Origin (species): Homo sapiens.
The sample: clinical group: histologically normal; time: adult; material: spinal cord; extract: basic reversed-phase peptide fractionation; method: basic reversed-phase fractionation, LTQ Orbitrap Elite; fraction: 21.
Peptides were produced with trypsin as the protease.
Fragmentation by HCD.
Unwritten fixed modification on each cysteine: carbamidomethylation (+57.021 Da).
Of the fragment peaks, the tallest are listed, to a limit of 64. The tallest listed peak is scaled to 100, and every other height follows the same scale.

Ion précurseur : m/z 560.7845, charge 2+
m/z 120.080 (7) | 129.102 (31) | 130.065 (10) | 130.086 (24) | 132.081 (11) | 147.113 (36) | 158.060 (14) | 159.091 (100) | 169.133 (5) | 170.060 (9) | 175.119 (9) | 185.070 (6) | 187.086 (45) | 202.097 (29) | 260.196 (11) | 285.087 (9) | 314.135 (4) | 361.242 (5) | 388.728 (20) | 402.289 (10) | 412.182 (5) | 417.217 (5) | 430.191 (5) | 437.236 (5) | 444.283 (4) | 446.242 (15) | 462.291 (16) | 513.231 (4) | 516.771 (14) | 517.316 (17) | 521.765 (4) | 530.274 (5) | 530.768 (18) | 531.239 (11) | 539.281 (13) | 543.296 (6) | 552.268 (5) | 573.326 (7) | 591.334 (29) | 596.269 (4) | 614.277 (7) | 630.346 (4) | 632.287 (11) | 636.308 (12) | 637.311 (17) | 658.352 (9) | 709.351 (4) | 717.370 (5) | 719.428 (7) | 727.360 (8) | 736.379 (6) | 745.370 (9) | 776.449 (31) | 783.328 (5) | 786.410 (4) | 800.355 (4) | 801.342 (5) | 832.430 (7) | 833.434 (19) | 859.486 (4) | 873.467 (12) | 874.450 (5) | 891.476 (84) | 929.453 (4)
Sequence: (carb)-WDGKETTIK (99%)
Molecular formula: C49H77N13O17
Mass error: -1.4 ppm
Explained intensity: 55%
Protein: Myelin P2 protein (PMP2, P02689)
Protein positions: 98-106
Precursor neutral mass: 1119.554 Da
Order taken from the database: none
Peak annotations:
m/z 120.080 (7) = ? | 129.102 (31) = y1-18 | 130.065 (10) = ? | 130.086 (24) = y1-17 | 132.081 (11) = ? | 147.113 (36) = y1 | 158.060 (14) = ? | 159.091 (100) = imm(W) | 169.133 (5) = ? | 170.060 (9) = ? | 175.119 (9) = ? | 185.070 (6) = ? | 187.086 (45) = ? | 202.097 (29) = a1 | 260.196 (11) = y2 | 285.087 (9) = ? | 314.135 (4) = ? | 361.242 (5) = y3 | 388.728 (20) = y7^2 | 402.289 (10) = ? | 412.182 (5) = ? | 417.217 (5) = ? | 430.191 (5) = internal DGKE | 437.236 (5) = y8-18^2 | 444.283 (4) = y4-18 | 446.242 (15) = y8^2 | 462.291 (16) = y4 | 513.231 (4) = ? | 516.771 (14) = ? | 517.316 (17) = ? | 521.765 (4) = ? | 530.274 (5) = ? | 530.768 (18) = ? | 531.239 (11) = ? | 539.281 (13) = ? | 543.296 (6) = ? | 552.268 (5) = precursor-17^2 | 573.326 (7) = y5-18 | 591.334 (29) = y5 | 596.269 (4) = ? | 614.277 (7) = ? | 630.346 (4) = ? | 632.287 (11) = ? | 636.308 (12) = ? | 637.311 (17) = ? | 658.352 (9) = ? | 709.351 (4) = ? | 717.370 (5) = ? | 719.428 (7) = y6 | 727.360 (8) = ? | 736.379 (6) = ? | 745.370 (9) = ? | 776.449 (31) = y7 | 783.328 (5) = ? | 786.410 (4) = ? | 800.355 (4) = ? | 801.342 (5) = ? | 832.430 (7) = ? | 833.434 (19) = ? | 859.486 (4) = ? | 873.467 (12) = y8-18 | 874.450 (5) = y8-17 | 891.476 (84) = y8 | 929.453 (4) = ?